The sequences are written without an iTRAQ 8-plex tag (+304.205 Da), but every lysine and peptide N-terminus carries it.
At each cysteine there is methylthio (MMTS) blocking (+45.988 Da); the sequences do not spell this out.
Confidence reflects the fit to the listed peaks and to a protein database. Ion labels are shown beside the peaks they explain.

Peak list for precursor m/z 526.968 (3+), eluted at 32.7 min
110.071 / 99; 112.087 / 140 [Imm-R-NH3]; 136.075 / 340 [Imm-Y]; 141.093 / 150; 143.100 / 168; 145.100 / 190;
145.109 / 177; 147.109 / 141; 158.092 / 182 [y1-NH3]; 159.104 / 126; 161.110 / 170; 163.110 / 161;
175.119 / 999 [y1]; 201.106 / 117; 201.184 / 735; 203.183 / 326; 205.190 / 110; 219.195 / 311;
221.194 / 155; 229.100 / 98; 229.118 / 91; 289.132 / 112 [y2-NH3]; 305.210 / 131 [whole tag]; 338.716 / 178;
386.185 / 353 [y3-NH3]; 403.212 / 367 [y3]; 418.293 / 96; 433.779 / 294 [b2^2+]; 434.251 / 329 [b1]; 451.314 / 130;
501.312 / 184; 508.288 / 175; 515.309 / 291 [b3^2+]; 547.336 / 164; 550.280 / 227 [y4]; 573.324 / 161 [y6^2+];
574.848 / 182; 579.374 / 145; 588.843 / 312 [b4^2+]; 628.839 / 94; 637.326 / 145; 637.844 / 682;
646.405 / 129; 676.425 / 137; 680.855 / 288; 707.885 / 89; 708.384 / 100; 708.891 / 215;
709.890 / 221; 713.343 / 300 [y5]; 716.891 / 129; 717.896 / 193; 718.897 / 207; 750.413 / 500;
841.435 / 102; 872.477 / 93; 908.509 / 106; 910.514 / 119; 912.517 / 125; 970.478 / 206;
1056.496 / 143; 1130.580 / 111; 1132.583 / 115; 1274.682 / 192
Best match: EKYFPMR (0.99)
Mods: only the fixed ones
Calculated monoisotopic mass: 1577.8849 Da
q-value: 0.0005
Order not fixed by the main ion series: P5-M6

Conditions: The sample was sourced from Triticum aestivum. The sample: strain: near-isogenic line pair qDSI.4B.1-8; material: flag leaf; time: 7 days after anthesis; fraction: 8. The peptides result from digestion with trypsin. The peptides were measured on Q Exactive HF.